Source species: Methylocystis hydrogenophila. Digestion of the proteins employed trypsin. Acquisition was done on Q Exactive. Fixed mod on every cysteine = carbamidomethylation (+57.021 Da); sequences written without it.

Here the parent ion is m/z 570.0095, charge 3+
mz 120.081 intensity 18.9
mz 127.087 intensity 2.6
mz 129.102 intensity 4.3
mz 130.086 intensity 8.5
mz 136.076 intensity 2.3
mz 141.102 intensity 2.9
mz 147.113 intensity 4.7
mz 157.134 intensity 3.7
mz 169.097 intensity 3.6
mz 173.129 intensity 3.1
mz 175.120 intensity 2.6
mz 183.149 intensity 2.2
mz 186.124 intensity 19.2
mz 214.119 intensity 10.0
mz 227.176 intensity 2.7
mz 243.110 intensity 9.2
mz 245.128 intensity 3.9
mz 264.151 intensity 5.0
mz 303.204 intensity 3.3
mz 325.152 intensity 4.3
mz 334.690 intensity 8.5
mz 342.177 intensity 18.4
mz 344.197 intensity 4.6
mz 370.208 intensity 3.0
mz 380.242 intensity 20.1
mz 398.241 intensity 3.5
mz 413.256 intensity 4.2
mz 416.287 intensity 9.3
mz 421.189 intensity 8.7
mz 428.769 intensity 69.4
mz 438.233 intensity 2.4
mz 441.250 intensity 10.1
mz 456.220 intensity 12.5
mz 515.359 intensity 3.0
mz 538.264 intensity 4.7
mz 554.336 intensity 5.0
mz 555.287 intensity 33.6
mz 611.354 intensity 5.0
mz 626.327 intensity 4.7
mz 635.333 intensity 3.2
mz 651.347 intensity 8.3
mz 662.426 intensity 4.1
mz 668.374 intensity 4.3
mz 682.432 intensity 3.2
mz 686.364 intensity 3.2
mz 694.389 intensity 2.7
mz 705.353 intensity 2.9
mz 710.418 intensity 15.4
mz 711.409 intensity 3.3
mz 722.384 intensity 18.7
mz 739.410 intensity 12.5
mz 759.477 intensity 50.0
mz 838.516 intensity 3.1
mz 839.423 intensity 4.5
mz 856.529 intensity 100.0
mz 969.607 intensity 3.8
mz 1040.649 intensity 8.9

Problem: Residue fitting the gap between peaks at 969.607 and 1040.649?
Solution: For a gap of 71.042, the match is alanine (A), with residue mass 71.037.

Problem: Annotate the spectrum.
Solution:
120.08  Imm-F
129.10  y1-H2O
130.09  y1-NH3
147.11  y1
186.12  a2
214.12  b2
243.11  internal QN
245.13  internal PF
303.20  y3
325.15  b3-NH3
342.18  b3
344.20  internal PFV
380.24  y7(2+)
398.24  internal NVIA
416.29  y4
428.77  y8(2+)
441.25  internal PPFV
456.22  b4
515.36  y5
538.26  b5-NH3
554.34  internal PPFVL
555.29  b5
611.35  internal PPFVLG
651.35  b6-NH3
662.43  y6
668.37  b6
722.38  b7-NH3
739.41  b7
759.48  y7
856.53  y8
969.61  y9
1040.65  y10

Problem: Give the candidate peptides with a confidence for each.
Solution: NVQNVIALPPFVLGVK (firm)

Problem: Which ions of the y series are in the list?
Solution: y1, y3, y4, y5, y6, y7, y8, y9 and y10.

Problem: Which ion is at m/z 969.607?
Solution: mz=969.607; ion=y9; description=the last 9 residues (LPPFVLGVK), charge 1+

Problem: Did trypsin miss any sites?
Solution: There are none.